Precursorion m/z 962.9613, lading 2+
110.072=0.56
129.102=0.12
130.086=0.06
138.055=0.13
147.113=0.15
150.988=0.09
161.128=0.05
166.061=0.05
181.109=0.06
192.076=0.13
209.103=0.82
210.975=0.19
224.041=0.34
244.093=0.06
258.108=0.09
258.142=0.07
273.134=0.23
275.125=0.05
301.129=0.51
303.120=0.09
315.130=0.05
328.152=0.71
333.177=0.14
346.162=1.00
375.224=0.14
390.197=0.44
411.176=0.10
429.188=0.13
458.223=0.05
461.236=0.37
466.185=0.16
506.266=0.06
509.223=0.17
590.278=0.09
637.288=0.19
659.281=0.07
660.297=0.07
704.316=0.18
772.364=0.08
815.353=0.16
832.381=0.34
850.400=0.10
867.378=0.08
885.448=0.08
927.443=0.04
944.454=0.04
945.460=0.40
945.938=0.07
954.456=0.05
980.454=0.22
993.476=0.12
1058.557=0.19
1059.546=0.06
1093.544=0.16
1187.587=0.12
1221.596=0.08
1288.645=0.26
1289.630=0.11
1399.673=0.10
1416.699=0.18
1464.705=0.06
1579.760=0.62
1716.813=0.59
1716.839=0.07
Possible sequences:
1) AHHYQTELIQNEAGGEK, 99%
Modified residues: none
Elemental formula: C82H125N25O29
Error: +0.3 ppm
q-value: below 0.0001
Protein: Lichenan-specific phosphotransferase enzyme IIA component (licA, P46319)
Location: 52-68
Species: Bacillus subtilis
Marked peaks:
* 147.113 = y1
* 333.177 = y3
* 390.197 = y4
* 461.236 = y5
* 590.278 = y6
* 704.316 = y7
* 832.381 = y8
* 945.460 = y9
* 1058.557 = y10
* 1187.587 = y11
* 1288.645 = y12
* 1416.699 = y13
* 1579.760 = y14
* 1716.813 = y15
* 927.443 = y16(2+)
* 209.103 = b2
* 346.162 = b3
* 509.223 = b4
* 637.288 = b5
* 867.378 = b7
* 980.454 = b8
* 1093.544 = b9
* 1221.596 = b10
* 1464.705 = b12
* 129.102 = y1-H2O
* 130.086 = y1-NH3
* 258.142 = y2-H2O
* 815.353 = y8-NH3
* 1399.673 = y13-NH3
* 850.400 = y15-NH3(2+)
* 328.152 = b3-H2O
* 181.109 = a2
* 954.456 = precursor-NH3(2+)
* 244.093 = internal-NE
* 258.108 = internal-EAG
* 273.134 = internal-HY-CO
* 275.125 = internal-HH
* 301.129 = internal-HY
* 315.130 = internal-NEA
* 429.188 = internal-HYQ
* 110.072 = imm. H

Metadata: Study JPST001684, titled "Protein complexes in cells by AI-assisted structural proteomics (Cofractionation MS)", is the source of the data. Sample source (organism): Bacillus subtilis subsp. subtilis str. 168. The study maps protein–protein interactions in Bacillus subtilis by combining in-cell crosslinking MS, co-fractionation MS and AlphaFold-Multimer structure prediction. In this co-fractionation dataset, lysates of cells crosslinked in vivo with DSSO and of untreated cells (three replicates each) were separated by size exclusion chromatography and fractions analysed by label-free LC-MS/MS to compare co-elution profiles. Recorded for this sample: strain: 168. Digestion enzyme: trypsin. Instrument = Q Exactive.